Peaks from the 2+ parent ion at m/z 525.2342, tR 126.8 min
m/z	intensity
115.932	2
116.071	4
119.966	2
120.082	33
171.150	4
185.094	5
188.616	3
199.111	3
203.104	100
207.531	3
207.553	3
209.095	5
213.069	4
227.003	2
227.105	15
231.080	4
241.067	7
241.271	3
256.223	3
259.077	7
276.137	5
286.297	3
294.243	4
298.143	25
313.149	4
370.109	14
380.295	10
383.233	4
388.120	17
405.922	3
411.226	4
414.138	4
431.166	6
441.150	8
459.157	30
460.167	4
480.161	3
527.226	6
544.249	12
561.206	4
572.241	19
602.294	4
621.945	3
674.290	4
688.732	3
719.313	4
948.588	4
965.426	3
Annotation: 120.082: Imm-F, 185.094: y2-18, 199.111: int PE-28, 203.104: y2, 209.095: int PE-18, 227.105: int PE, 231.080: a2, 241.067: b2-18, 259.077: b2, 276.137: int FQ, 298.143: int PEA, 313.149: y3-18, 370.109: b3-18, 388.120: b3, 411.226: int PEAI, 431.166: a4, 441.150: b4-18, 459.157: b4, 544.249: a5, 572.241: b5, 719.313: b6
Rank 1: C[Carboxymethyl]PEAIFQPS
P(correct): 0.50
Lower-ranked matches: C[Carboxymethyl]PEALFQPS - 0.50
I/L variants: identical fragment masses.
Precursor neutral mass: 1048.454 Da

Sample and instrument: Sample source (organism): Homo sapiens. Sample conditions: material: immortalized podocytes, streptavidin pulldown; treatment: BioID bait Cdc42; genotype: nucleotide-free mutant. The digest was prepared with trypsin. Data were collected on Orbitrap Fusion.